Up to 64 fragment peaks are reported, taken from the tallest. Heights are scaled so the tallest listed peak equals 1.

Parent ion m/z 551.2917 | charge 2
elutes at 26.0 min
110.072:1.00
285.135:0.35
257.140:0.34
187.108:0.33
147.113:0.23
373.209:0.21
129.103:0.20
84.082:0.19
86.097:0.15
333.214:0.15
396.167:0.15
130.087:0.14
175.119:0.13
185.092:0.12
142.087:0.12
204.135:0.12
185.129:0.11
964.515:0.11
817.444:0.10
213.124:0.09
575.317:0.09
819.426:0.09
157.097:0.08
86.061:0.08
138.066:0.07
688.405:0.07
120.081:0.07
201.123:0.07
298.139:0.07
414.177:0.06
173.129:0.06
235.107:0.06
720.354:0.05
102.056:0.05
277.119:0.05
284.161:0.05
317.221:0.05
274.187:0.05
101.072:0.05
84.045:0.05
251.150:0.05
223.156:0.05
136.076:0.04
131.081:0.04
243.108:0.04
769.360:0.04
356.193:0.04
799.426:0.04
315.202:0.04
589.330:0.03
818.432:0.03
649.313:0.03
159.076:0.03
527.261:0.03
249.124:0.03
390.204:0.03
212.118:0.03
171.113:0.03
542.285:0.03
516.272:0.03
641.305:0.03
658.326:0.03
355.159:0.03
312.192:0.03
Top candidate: HFELGGQK(+58.01)K (0.75)
Precursor neutral mass: 1100.569 Da
Labelled peaks:
84.045 imm. E-H2O
84.082 imm. K-NH3
86.097 imm. L/I
101.072 imm. Q
102.056 imm. E
110.072 imm. H
120.081 imm. F
129.103 y1-H2O+
130.087 y1-NH3+
147.113 y1+
171.113 int. LG
243.108 int. GGQ
249.124 int. FE-CO
257.140 a2+
277.119 int. FE
285.135 b2+
315.202 y2-H2O+
333.214 y2+
356.193 int. LGGQ
390.204 int. FEL
396.167 b3-H2O+
414.177 b3+
527.261 b4+
542.285 p-H2O++
575.317 y5+
641.305 b6+
688.405 y6+
769.360 b7+
799.426 y7-H2O+
817.444 y7+
964.515 y8+

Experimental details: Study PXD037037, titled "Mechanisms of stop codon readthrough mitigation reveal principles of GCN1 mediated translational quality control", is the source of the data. The study covers Caenorhabditis elegans and Homo sapiens. The digestion used trypsin. Spectra were acquired by HCD fragmentation; the instrument was Q Exactive HF.